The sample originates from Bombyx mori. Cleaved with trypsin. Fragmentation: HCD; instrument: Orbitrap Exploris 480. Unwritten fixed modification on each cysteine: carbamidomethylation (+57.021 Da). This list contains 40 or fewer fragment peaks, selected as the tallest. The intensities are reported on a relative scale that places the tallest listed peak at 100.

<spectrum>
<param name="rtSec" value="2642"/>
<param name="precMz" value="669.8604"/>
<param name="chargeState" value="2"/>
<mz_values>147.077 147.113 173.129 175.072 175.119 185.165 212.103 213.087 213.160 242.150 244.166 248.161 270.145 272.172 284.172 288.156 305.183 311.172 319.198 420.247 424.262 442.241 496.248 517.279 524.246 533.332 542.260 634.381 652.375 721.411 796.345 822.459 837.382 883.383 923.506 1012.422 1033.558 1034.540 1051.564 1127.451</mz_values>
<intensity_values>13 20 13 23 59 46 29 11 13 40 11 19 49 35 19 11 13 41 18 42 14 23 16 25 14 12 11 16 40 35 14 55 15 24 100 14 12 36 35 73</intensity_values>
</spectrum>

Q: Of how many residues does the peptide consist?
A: Residue count: 13.

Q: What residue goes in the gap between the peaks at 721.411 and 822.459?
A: Observed 101.048, residue mass 101.048, matched to threonine (T).

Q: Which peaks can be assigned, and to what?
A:
- y(1), 147.11
- y(2), 248.16
- y(3), 319.20
- y(4), 420.25
- y(5), 533.33
- y(6), 634.38
- y(7), 721.41
- y(8), 822.46
- y(9), 923.51
- y(10), 1051.56
- b(2), 175.07
- b(3), 288.16
- y(10)-18, 1033.56
- y(10)-17, 1034.54
- y(10)-18^2, 517.28
- b(3)-18, 270.15
- a(2), 147.08
- internal LQ, 242.15

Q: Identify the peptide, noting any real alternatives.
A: SSLQTTSTITATK
Conf.: very high, 99%
Alternatives: none in contention
Probably co-isolated: LVDESAEEYER, charge 2, m/z 670.30; its peaks: y(1) 175.12, b(2) 213.16, y(6) 796.35, y(7) 883.38, y(8) 1012.42, y(9) 1127.45